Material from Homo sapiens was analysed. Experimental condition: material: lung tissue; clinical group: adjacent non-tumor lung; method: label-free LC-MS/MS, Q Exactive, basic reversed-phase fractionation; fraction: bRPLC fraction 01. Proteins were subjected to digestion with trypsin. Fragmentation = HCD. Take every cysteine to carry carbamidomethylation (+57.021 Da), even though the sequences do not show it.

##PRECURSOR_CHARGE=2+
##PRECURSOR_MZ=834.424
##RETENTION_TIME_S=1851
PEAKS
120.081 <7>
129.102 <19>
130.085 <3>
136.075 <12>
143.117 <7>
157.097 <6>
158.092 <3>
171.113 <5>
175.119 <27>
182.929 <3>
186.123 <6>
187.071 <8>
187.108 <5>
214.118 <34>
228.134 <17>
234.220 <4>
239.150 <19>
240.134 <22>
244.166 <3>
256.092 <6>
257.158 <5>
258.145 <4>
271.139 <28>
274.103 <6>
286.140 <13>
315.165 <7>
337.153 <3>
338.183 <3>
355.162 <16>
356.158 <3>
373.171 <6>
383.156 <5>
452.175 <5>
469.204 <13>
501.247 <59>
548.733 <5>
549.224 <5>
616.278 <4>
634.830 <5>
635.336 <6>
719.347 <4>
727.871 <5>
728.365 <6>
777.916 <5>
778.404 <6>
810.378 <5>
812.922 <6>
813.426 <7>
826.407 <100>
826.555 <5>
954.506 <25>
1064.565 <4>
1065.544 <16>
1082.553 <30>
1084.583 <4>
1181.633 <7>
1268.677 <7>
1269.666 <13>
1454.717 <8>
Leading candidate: [Carbamyl]-AVGESVQKPLDYYR (0.99)
Modified residues: carbamylation on the N-terminus | Calculated monoisotopic mass: 1666.8315 Da | Protein match: UDP-glucose 4-epimerase (GALE, Q14376) | Location: 93-106 | Taxon: Homo sapiens | Observed mass: 1666.833 Da | Order not fixed by the main ion series: A1-V2, P9-L10
Assignments: y6 = 826.41 | y3 = 501.25 | b2 = 214.12 | y8 = 1082.55 | b3 = 271.14 | y1 = 175.12 | y7 = 954.51 | internal VG-CO = 129.10 | internal VQ = 228.13 | y8-NH3 = 1065.54 | b5-H2O = 469.20 | internal VGE = 286.14 | Imm-Y = 136.08 | internal GE = 187.07 | y12 = 1454.72 | y10 = 1268.68 | internal SVQ = 315.17 | y9 = 1181.63 | a2 = 186.12 | internal VG = 157.10 | internal GES-H2O = 256.09 | y10^2+ isotope = 635.34 | internal VGES = 373.17 | internal GES = 274.10 | y12^2+ = 727.87 | internal SV = 187.11 | y10^2+ = 634.83 | y4 = 616.28 | y8-H2O = 1064.57 | y12-NH3^2+ = 719.35 | y2 = 338.18 | y1-NH3 = 158.09